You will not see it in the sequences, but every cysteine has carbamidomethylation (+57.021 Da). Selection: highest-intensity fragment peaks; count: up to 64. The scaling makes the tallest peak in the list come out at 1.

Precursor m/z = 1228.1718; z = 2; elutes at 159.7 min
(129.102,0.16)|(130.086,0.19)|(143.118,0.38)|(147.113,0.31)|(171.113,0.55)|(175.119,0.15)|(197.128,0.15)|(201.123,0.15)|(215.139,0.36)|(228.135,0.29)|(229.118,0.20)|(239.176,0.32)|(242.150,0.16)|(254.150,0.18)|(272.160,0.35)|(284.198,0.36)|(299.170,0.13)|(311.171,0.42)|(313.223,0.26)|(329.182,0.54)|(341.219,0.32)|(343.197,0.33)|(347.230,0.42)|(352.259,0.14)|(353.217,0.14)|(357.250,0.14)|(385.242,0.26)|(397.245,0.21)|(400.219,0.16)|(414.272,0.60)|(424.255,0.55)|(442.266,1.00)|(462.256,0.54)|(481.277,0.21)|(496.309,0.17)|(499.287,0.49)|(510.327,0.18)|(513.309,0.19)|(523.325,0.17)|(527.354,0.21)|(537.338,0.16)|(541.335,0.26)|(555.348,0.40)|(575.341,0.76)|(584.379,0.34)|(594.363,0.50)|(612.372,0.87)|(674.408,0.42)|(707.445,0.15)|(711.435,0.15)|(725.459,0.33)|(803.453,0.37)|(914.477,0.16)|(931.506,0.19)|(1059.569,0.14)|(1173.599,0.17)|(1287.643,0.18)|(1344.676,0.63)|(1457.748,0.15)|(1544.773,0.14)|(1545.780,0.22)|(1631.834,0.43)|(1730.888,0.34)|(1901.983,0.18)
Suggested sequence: AVITGLGIVSSIGNNQQEVLDSLK, probability 0.99
Elemental formula: C106H183N29O37 | Share of listed intensity explained: 78% | Backbone bonds with an ion: 21 of 23 | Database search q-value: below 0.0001 | Source protein: 3-oxoacyl-[acyl-carrier-protein] synthase 1 (fabB, B4EZG2) | Residues: 4-27 | Organism: Proteus mirabilis | Neutral mass: 2454.329 Da | Order not fixed by the main ion series: A1-V2, S22-L23
Fragment annotation:
129.102: y1-H2O
130.086: y1-NH3
143.118: a2
147.113: y1
171.113: b2
197.128: int. IT-H2O
201.123: int. SI
215.139: int. IT
228.135: int. GLG
229.118: int. EV
254.150: int. ITG-H2O
272.160: int. ITG
284.198: b3
329.182: int. TGLG
341.219: int. GLGI
347.230: y3
357.250: a4
385.242: b4
414.272: a5
424.255: b5-H2O
442.266: b5
462.256: y4
527.354: a6
537.338: b6-H2O
555.348: b6
575.341: y5
584.379: a7
594.363: b7-H2O
612.372: b7
674.408: y6
707.445: b8-H2O
725.459: b8
803.453: y7
914.477: y8-NH3
931.506: y8
1059.569: y9
1173.599: y10
1287.643: y11
1344.676: y12
1457.748: y13
1544.773: y14
1545.780: y14 13C
1631.834: y15
1730.888: y16

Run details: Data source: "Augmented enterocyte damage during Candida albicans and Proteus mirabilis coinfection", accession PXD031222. Species in the dataset: Candida albicans and Proteus mirabilis HI4320. Recorded for this sample: strain: HI4320; medium: KBM cell culture medium; treatment: none (unconditioned medium); time: 5 h. The sample was digested using trypsin. The data come from Q Exactive HF.